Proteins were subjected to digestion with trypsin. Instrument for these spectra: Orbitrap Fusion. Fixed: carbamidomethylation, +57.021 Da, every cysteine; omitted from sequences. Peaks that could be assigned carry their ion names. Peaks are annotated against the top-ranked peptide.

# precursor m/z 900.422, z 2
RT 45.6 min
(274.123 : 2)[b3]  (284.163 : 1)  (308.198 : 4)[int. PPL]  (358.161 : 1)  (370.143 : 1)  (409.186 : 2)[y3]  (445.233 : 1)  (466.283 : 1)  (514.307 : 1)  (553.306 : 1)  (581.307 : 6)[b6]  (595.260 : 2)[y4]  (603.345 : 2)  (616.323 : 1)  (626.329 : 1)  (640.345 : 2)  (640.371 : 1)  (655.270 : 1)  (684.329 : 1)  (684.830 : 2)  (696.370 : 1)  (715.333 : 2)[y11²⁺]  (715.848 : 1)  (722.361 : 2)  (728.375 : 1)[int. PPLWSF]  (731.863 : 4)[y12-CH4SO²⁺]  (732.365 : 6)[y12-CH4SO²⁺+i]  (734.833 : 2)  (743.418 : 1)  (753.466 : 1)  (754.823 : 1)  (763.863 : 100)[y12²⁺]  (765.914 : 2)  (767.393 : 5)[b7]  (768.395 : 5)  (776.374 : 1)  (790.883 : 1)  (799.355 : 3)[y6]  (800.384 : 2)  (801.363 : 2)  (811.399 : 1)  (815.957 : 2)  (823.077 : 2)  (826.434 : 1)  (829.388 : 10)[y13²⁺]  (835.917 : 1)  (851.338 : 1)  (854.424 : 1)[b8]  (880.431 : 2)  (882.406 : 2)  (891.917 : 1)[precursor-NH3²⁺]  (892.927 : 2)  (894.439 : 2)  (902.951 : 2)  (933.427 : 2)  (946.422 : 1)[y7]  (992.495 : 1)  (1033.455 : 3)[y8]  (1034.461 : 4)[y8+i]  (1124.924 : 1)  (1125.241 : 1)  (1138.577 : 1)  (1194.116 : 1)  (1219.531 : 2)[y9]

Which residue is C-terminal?
Arginine, i.e. R.

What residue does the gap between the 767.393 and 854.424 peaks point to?
The gap comes to 87.031. The residue that fits is serine (S), residue mass 87.032.

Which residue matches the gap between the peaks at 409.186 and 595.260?
The interval measures 186.074 and matches tryptophan (W), residue mass 186.079.

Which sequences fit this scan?
AAMPPLWSFGFWM[Oxidation]SR - firm

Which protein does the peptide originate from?
Alpha-D-xyloside xylohydrolase (SAMN02927916_1097, A0ABY0LD85, Flavobacterium anhuiense), residues 330 to 344 (not unique: other genes encoding it, 2).